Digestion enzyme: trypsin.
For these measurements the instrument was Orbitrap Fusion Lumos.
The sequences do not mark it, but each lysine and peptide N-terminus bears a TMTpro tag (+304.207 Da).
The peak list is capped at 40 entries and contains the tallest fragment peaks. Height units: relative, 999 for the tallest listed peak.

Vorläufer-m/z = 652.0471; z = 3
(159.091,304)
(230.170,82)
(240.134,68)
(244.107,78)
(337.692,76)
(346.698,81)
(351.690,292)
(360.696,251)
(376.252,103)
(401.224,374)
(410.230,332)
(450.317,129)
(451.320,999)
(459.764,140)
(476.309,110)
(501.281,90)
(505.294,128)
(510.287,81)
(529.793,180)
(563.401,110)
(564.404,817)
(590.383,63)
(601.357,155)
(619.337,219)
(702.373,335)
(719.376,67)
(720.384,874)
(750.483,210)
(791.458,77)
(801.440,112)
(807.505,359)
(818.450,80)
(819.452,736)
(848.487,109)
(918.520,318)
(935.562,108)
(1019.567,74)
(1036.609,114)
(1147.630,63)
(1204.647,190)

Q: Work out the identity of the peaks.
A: 451.320 (y1) | 564.404 (y2) | 750.483 (y3) | 807.505 (y4) | 935.562 (y6) | 1036.609 (y7) | 376.252 (b1) | 505.294 (b2) | 619.337 (b3) | 720.384 (b4) | 819.452 (b5) | 918.520 (b6) | 1019.567 (b7) | 1147.630 (b9) | 1204.647 (b10) | 702.373 (b4-H2O) | 801.440 (b5-H2O) | 791.458 (a5) | 244.107 (internal GW) | 159.091 (W immonium)

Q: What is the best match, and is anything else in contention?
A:
  AENTVVTGAGWLK, 0.99

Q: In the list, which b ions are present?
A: b1, b2, b3, b4, b5, b6, b7, b9 and b10.

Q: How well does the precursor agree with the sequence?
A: Referenced to the computed m/z of 652.0466, the error is +0.7 ppm.

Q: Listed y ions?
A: y1, y2, y3, y4, y6 and y7.